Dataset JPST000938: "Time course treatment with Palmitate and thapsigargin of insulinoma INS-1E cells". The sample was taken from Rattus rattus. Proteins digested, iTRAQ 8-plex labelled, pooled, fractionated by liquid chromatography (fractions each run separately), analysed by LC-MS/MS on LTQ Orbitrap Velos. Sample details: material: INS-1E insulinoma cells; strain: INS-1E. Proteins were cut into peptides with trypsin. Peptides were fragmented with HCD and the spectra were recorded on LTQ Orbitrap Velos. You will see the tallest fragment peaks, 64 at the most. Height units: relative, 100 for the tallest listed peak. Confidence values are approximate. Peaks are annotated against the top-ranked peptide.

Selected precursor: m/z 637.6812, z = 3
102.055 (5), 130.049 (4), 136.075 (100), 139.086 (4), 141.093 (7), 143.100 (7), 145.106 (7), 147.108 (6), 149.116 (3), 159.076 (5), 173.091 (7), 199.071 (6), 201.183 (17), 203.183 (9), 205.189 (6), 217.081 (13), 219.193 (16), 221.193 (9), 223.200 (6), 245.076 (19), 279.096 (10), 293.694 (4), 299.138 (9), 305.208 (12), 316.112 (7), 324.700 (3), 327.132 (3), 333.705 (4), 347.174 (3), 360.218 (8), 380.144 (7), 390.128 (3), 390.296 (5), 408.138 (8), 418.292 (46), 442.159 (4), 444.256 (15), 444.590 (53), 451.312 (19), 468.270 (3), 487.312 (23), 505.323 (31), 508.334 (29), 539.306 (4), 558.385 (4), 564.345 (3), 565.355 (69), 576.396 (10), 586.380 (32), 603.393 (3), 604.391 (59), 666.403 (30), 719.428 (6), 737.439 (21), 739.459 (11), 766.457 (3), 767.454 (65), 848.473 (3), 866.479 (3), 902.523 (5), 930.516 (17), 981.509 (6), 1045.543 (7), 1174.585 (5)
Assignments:
ion	m/z
y1+ +K[iTRAQ8plex]	451.312
y2+ +G	508.334
y3+ +G	565.355
y4+ +T	666.403
y4++	333.705
y5+ +A	737.439
y6+ +E	866.479
y7+ +N[Deamidated]	981.509
b1+ +[iTRAQ8plex]-I	418.292
b2+ +S	505.323
b3+ +V	604.391
b4+ +Y	767.454
b5+ +Y	930.516
b6+ +N[Deamidated]	1045.543
b7+ +E	1174.585
y4-H2O++	324.700
y5-H2O+	719.428
y5-H2O++	360.218
y6-H2O+	848.473
b2-H2O+	487.312
b3-H2O+	586.380
a1+	390.296
a3+	576.396
a4+	739.459
a5+	902.523
TG internal	159.076
AT internal	173.091
N[Deamidated]E-CO internal	217.081
N[Deamidated]E internal	245.076
YN[Deamidated] internal	279.096
YY-CO internal	299.138
N[Deamidated]EA internal	316.112
YY internal	327.132
YN[Deamidated]E-H2O internal	390.128
YN[Deamidated]E internal	408.138
YYN[Deamidated] internal	442.159
imm E	102.055
imm Y	136.075
cleaved tag	305.208
Ranking:
1. [iTRAQ8plex]-ISVYYN[Deamidated]EATGGK[iTRAQ8plex] (very high)
Elemental formula: C72[13C]14H135N19[15N]2O27
Error: -1.5 ppm
Backbone bonds with an ion: 11 of 11
Precursor neutral mass: 1910.022 Da